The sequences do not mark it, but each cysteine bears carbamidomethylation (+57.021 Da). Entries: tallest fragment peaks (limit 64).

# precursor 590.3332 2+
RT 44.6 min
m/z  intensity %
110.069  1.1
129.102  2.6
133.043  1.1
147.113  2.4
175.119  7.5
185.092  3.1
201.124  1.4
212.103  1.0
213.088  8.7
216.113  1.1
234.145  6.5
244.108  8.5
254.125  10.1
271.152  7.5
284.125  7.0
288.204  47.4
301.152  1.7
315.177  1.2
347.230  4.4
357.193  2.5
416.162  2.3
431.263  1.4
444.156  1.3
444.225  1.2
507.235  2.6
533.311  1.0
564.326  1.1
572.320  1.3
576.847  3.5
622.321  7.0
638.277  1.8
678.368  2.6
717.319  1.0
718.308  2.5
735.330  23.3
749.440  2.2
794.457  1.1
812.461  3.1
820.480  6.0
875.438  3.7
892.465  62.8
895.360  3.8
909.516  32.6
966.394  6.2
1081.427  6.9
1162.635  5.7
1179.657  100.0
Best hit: NRPPVNVDIR
Chance of being right: 0.99
Modifications: none | Molecular formula: C50H86N18O15 | Backbone bonds with an ion: 7 of 9
Fragment assignments: 175.119 -> y1 | 254.125 -> b2-NH3 | 271.152 -> b2 | 288.204 -> y2 | 533.311 -> y9^2 | 564.326 -> b5 | 622.321 -> int(PPVNVD) | 678.368 -> b6 | 794.457 -> y7-H2O | 812.461 -> y7 | 875.438 -> b8-NH3 | 892.465 -> b8 | 909.516 -> y8 | 1179.657 -> parent

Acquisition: Sample details: organism: Cuerna striata; material: spermatostyles (pooled from several males); extract: SDS-PAGE gel slice, in-gel tryptic digest; fraction: gel slice 2. Digestion of the proteins employed trypsin. The data come from Orbitrap Fusion Lumos.